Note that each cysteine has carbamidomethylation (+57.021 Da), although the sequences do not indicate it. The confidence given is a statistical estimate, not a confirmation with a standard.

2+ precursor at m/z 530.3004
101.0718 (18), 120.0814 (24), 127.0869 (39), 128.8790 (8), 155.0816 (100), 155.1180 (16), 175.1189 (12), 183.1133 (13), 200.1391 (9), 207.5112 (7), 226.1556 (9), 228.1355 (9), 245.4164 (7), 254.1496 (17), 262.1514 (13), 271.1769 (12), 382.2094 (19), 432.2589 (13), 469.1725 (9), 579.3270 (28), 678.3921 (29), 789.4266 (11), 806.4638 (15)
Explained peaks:
101.07 → Q immonium
120.08 → F immonium
127.09 → a2
155.08 → b2
175.12 → y1
200.14 → VQ-CO internal
226.16 → a3
228.14 → VQ internal
254.15 → b3
262.15 → y2
382.21 → b4
432.26 → y4
579.33 → y5
678.39 → y6
789.43 → y7-NH3
806.46 → y7
Best hit: [Delta:H(2)C(2)]-AGVQVFGISR
Estimated probability: 90%
Modifications: an acetaldehyde adduct on the N-terminus | Monoisotopic mass: 1058.5873 Da | Error: -1.0 ppm | Cleavages seen: 7 of 9 | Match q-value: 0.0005 | Protein: thioredoxin-dependent peroxiredoxin (H16_A2269, Q0K9F5) | Residues: 62-71 | Species: Cupriavidus necator | Measured neutral mass: 1058.586 Da | Residues the ladder does not order: A1-G2, G7-I8

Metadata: Biological source: Cupriavidus necator H16. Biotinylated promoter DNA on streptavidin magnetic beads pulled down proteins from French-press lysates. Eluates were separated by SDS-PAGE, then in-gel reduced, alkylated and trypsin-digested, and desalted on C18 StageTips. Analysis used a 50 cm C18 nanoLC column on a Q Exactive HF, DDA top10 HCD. Experimental condition: strain: Re2058/pCB113 (derived from H16); material: promoter pull-down eluate from crude protein extract; medium: mineral salts medium with canola oil and urea; treatment: promoter DNA pull-down. The digestion used trypsin. Acquisition was done on Q Exactive HF. Processing: isotope clusters collapsed and converted to charge 1; other peaks left as measured.